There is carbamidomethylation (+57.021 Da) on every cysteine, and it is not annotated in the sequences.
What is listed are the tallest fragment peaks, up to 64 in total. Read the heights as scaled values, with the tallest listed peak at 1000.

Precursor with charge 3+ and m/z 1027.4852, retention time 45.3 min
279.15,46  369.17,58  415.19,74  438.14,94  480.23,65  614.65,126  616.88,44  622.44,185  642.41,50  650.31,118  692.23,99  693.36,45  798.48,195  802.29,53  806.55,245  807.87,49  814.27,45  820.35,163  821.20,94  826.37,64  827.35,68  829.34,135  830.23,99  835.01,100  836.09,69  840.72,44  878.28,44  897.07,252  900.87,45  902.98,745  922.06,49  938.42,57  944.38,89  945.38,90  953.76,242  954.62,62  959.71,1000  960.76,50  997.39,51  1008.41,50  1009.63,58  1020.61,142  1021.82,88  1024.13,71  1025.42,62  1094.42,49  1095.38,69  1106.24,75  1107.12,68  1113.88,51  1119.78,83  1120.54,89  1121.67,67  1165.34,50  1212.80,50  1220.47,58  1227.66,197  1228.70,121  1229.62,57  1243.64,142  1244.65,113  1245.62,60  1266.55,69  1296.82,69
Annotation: 415.19 y7++; 692.23 y6; 798.48 y15++; 829.34 y7; 902.98 y27+++; 944.38 y8; 959.71 y29+++; 1025.42 y9-H2O; 1106.24 y22++; 1227.66 y11; 1228.70 y11 isotope
Putative IDs:
- GFP[Oxidation]GP[Oxidation]PGP[Oxidation]DGLPGSM[Oxidation]GPP[Oxidation]GTPSVDHGFLVTR: 0.10
- GFP[Oxidation]GPP[Oxidation]GP[Oxidation]DGLPGSM[Oxidation]GP[Oxidation]PGTPSVDHGFLVTR: 0.10
- GFP[Oxidation]GP[Oxidation]PGP[Oxidation]DGLPGSMGP[Oxidation]P[Oxidation]GTPSVDHGFLVTR: 0.05
Observed mass: 3079.434 Da

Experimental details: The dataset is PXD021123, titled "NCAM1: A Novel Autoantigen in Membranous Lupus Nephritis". This sample is of Homo sapiens origin. Proteins were subjected to digestion with trypsin. The spectra come from Orbitrap Fusion Lumos, and fragmentation was by HCD. Fragment tolerance: 0.5 m/z.